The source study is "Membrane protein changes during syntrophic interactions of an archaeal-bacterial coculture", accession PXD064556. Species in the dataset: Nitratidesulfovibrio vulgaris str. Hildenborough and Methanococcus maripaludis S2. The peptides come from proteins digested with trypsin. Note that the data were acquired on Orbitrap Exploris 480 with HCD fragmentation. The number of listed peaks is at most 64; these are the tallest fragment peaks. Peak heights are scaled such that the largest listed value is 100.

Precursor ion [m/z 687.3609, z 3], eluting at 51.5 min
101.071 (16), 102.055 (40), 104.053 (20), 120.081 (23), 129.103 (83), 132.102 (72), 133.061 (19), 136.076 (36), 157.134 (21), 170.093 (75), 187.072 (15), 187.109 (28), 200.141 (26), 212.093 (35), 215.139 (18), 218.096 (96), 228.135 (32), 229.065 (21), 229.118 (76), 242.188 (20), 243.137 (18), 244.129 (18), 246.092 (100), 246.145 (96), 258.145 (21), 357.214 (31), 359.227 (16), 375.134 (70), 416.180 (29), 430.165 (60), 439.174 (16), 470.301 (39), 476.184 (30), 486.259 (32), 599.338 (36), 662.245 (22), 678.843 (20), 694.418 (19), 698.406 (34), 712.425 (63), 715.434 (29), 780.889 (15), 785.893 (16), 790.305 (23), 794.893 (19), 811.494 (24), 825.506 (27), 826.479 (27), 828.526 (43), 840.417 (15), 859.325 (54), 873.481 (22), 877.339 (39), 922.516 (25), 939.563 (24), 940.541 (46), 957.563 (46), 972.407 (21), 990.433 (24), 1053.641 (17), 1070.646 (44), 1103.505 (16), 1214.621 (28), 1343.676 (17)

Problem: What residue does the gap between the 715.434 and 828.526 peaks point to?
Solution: The separation is 113.092, consistent with leucine or isoleucine (L/I) at residue mass 113.084.

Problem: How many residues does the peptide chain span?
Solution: 18 residues in total.

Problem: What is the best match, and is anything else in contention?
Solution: NMETGEQSLIELKDILNI
Confidence: near certain

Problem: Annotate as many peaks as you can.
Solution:
- immonium Q, 101.071
- immonium E, 102.055
- immonium M, 104.053
- y1, 132.102
- internal GE, 187.072
- a2, 218.096
- y2-H2O, 228.135
- b2-NH3, 229.065
- y2-NH3, 229.118
- internal LK, 242.188
- internal KD, 244.129
- b2, 246.092
- y2, 246.145
- internal LKD, 357.214
- y3, 359.227
- b3, 375.134
- internal TGEQ, 416.180
- internal LKDI, 470.301
- b4, 476.184
- internal ELKD, 486.259
- b6, 662.245
- y6-NH3, 698.406
- y6, 715.434
- b7, 790.305
- y7-NH3, 811.494
- y7, 828.526
- b8-H2O, 859.325
- b8, 877.339
- y8-H2O, 939.563
- y8-NH3, 940.541
- y8, 957.563
- b9-H2O, 972.407
- b9, 990.433
- y9, 1070.646
- b10, 1103.505

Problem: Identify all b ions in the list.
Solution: b2, b3, b4, b6, b7, b8, b9 and b10.

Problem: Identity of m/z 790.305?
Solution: That peak, m/z 790.305, is b7: the first 7 residues (NMETGEQ), charge 1+.